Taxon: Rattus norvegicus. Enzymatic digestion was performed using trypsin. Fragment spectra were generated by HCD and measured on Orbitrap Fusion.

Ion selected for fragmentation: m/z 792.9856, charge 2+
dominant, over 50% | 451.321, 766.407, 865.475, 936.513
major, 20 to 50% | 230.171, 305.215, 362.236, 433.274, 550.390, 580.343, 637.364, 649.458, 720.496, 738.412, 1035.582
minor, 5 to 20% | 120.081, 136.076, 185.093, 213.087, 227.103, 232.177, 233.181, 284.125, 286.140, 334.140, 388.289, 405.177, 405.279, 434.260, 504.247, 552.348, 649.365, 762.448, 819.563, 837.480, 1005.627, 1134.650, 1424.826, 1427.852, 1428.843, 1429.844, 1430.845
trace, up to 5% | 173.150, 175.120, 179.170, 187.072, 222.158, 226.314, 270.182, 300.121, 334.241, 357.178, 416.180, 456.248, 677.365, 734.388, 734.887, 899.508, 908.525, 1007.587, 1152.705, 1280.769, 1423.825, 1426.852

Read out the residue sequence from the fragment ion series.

For the precursor at m/z 792.9856 in charge state 2+, the neutral mass is 1583.957 Da.

The y series goes from the C-terminus, and its starting value is water plus a proton (19.018):
y1 451.321: +432.303 = K(+304.21)
y2 550.390: +99.069 = V
y3 649.458: +99.068 = V
y4 720.496: +71.038 = A
y5 819.563: +99.067 = V
y? 1005.627: +186.064 = maybe W, or A + D, or E + G; order not shown
y? 1152.705: +147.078 = F
Final y -> MH+: 432.26 = maybe Q, or A + G, after taking off the terminal +304.21; order not shown

Take a proton (1.007) as the start and read the b series from the N-terminus:
b1 362.236: +361.229 = G with the terminal +304.21
b2 433.274: +71.038 = A
b3 580.343: +147.069 = F
b4 637.364: +57.021 = G
b5 766.407: +129.043 = E
b6 865.475: +99.068 = V
b7 936.513: +71.038 = A
b8 1035.582: +99.069 = V
b9 1134.650: +99.068 = V
Going from the last b ion to the whole peptide (MH+ minus water): 432.30 = K(+304.21)

The peptide matched here is [+304.2071]-GAFGEVAVVK[+304.2071]; its mass is calculated as 1583.953 Da.

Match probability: 99%
Annotated peaks: 451.32 is y1, 550.39 is y2, 649.46 is y3, 720.50 is y4, 819.56 is y5, 1005.63 is y7, 1152.71 is y8, 362.24 is b1, 433.27 is b2, 580.34 is b3, 637.36 is b4, 766.41 is b5, 865.48 is b6, 936.51 is b7, 1035.58 is b8, 1134.65 is b9, 334.24 is a1, 405.28 is a2, 552.35 is a3, 738.41 is a5, 837.48 is a6, 1007.59 is a8, 187.07 is int(GE), 270.18 is int(VAV), 286.14 is int(GEV), 334.14 is int(FGE), 357.18 is int(GEVA), 405.18 is int(AFGE), 120.08 is imm. F, 305.22 is whole tag